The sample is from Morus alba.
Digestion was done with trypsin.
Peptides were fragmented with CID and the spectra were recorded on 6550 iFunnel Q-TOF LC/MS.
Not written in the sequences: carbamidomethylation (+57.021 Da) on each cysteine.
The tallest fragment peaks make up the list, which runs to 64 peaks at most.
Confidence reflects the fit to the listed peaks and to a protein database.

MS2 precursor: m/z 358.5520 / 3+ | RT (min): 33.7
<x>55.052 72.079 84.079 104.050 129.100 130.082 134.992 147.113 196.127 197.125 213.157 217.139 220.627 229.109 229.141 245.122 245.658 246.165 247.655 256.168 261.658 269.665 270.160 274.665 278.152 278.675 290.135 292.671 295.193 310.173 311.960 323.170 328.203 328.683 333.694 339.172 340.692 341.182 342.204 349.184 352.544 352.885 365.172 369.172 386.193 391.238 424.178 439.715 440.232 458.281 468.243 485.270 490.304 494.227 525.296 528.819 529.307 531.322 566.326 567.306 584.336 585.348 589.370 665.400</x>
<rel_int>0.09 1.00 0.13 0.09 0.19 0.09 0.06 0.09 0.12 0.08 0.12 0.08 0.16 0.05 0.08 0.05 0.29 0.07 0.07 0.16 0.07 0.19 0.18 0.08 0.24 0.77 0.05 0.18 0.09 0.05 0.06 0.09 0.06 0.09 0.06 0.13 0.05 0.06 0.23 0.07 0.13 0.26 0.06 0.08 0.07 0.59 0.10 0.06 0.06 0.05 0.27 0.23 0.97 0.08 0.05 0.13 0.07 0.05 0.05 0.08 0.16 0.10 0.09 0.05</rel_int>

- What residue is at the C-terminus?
  Lysine (K).

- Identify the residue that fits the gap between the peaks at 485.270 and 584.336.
  The gap comes to 99.066. The residue that fits is valine (V), residue mass 99.068.

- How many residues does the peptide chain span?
  9 residues long.

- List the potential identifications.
  QKEVVVLMK
ID confidence: 99%

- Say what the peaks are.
  147.113 y1, 278.152 y2, 391.238 y3, 490.304 y4, 245.658 y4++, 589.370 y5, 295.193 y5++, 485.270 b4, 584.336 b5, 292.671 b5++, 342.204 b6++, 369.172 b3-NH3, 468.243 b4-NH3, 566.326 b5-H2O, 567.306 b5-NH3, 665.400 b6-H2O, 333.694 b6-NH3++, 352.544 precursor-H2O+++, 213.157 internal-VL, 72.079 V immonium, 104.050 M immonium

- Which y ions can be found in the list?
  y1, y2, y3, y4 and y5.

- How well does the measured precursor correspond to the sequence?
  With a calculated m/z of 358.5511, the error comes to +2.5 ppm.

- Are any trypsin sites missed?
  The enzyme failed to cut after K2, giving a count of 1.

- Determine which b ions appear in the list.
  b4, b5 and b6.